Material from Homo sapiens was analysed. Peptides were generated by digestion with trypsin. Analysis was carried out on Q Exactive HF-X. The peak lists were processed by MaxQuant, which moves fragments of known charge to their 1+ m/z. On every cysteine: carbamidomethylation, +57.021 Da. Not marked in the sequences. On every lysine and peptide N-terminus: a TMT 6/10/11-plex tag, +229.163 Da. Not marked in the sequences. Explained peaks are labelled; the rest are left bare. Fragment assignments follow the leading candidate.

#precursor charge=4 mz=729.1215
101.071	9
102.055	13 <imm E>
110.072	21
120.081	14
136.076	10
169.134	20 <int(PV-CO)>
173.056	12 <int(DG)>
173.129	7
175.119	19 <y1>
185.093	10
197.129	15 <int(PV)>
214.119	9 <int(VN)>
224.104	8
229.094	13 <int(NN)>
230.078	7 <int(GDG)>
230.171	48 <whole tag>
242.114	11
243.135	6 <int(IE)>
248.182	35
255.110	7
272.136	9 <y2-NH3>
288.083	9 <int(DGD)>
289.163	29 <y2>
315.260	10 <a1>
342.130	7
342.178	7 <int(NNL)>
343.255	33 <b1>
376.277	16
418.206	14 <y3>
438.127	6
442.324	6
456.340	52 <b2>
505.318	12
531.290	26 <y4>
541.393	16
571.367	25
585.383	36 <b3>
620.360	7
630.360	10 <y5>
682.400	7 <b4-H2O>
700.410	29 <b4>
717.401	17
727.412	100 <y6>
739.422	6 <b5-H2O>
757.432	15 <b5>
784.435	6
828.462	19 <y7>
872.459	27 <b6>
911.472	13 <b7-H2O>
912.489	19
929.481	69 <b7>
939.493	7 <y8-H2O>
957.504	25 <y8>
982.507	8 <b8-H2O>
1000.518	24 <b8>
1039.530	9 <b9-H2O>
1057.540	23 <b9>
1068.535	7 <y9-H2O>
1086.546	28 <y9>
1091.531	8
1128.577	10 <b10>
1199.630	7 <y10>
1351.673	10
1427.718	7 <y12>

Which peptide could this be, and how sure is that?
IIEDGDGAGAGTTVNNLEETPVIENR, probability 99%

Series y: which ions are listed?
y1, y2, y3, y4, y5, y6, y7, y8, y9, y10 and y12.

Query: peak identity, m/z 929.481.
The peak at m/z 929.481 comes from b7, that is, the first 7 residues (IIEDGDG), charge 1+.

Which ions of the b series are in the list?
b1, b2, b3, b4, b5, b6, b7, b8, b9 and b10.

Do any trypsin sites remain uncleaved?
There are none.